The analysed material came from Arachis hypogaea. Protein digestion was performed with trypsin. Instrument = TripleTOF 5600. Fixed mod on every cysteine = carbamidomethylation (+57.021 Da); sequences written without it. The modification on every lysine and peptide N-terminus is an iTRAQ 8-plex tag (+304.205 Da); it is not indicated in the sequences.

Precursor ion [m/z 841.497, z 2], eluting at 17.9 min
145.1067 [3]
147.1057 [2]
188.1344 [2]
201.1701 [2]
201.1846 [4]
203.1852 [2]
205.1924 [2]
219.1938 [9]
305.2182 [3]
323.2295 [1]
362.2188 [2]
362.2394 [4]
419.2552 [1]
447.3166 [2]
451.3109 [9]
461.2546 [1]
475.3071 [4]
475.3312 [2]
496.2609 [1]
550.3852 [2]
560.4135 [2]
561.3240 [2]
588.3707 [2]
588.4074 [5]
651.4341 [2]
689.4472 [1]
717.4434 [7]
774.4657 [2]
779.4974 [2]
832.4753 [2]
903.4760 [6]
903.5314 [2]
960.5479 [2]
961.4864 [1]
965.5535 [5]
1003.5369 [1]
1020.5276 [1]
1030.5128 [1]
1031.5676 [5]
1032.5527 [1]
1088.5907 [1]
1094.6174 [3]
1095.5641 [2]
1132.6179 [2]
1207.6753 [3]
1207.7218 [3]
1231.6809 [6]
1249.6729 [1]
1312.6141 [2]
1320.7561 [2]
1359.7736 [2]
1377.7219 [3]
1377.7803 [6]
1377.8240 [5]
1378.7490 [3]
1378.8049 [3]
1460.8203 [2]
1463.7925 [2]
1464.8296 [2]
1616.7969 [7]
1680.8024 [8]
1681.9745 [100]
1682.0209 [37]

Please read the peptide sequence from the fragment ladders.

Precursor (2+) at m/z 841.497: neutral mass 1680.979 Da.

y ions: C-terminus first, starting mass water plus a proton (19.018):
y1 451.3109: +432.2931 = K(+304.21)
y2 550.3852: +99.0743 = V
y3 651.4341: +101.0489 = T
y(n) 779.4974: +128.0633 = maybe Q, or A + G; order not shown
y(n) 965.5535: +186.0561 = maybe A + D, or E + G; order not shown
y(n) 1207.6753: +242.1218 = maybe E + L/I; order not shown
y(n) 1320.7561: +113.0808 = L/I
Whole peptide (MH+) minus the last y ion: 361.23 = G with the terminal +304.21

b ions: N-terminus first, starting mass one proton (1.007):
b1 362.2394: +361.2321 = G with the terminal +304.21
b3 588.4074: +226.1680 = perhaps L/I + L/I
b4 717.4434: +129.0360 = E
b5 774.4657: +57.0223 = G
b(n) 960.5479: +186.0822 = maybe W, or A + D, or E + G, or S + V; order not shown
b(n) 1031.5676: +71.0197 = A
b(n) 1132.6179: +101.0503 = T
b(n) 1231.6809: +99.0630 = V
From the end of the b ladder to the whole peptide (MH+, less water): 432.30 = K(+304.21)

b 588.4074 plus y 1207.6753 differs from the neutral mass plus two protons by 113.09 = L/I
b 774.4657 plus y 779.4974 differs from the neutral mass plus two protons by 129.03 = E
b 960.5479 plus y 779.4974 differs from the neutral mass plus two protons by 57.05 = G

Match = GLLEGEGATVK, mass (calc.) = 1680.987 Da. Caveat: nothing in these steps tells L from I.

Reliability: secure
Assignments:
  362.24 b1
  447.32 a2
  451.31 y1
  550.39 y2
  560.41 a3
  588.41 b3
  651.43 y3
  689.45 a4
  717.44 b4
  774.47 b5
  779.50 y5
  960.55 b7
  965.55 y7
  1031.57 b8
  1094.62 y8
  1132.62 b9
  1207.68 y9
  1231.68 b10
  1320.76 y10